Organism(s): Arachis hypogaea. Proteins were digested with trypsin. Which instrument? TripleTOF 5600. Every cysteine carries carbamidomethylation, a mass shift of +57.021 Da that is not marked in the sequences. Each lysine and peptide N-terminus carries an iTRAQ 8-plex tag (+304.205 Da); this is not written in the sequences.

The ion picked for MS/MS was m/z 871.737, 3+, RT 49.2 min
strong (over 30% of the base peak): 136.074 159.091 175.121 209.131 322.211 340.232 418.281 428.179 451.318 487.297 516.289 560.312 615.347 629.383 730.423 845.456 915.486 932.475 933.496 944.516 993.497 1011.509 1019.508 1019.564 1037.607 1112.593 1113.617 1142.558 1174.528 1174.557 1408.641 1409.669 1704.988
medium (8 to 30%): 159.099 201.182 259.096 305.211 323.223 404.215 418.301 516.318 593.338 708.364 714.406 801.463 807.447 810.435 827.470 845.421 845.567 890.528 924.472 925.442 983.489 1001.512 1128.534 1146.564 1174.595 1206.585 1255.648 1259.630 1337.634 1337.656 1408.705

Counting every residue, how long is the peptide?
21 residues in total.

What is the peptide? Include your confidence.
LYGGN[Deamidated]GGSYYAWSSSELPMLR - 95%

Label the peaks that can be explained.
- y1, 175.121
- y4, 516.289
- y5, 629.383
- y7, 845.456
- y8, 932.475
- y9, 1019.508
- y14 2+, 845.421
- b1, 418.301
- b5, 810.435
- b7, 924.472
- b8, 1011.509
- b9, 1174.557
- b10, 1337.634
- b11, 1408.641
- y7-H2O, 827.470
- y8-NH3, 915.486
- y9-H2O, 1001.512
- y11-NH3, 1259.630
- b8-H2O, 993.497
- a9, 1146.564
- immonium Y, 136.074
- immonium W, 159.091
- tag ion, 305.211

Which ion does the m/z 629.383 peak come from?
The ion observed at m/z 629.383 is y5. It represents the last 5 residues (LPMLR), charge 1+.

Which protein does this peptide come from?
Cupin type-1 domain-containing protein (Ahy_B08g094160, A0A444Y8A4), residues 13 to 33; number of other genes with the same peptide: 1.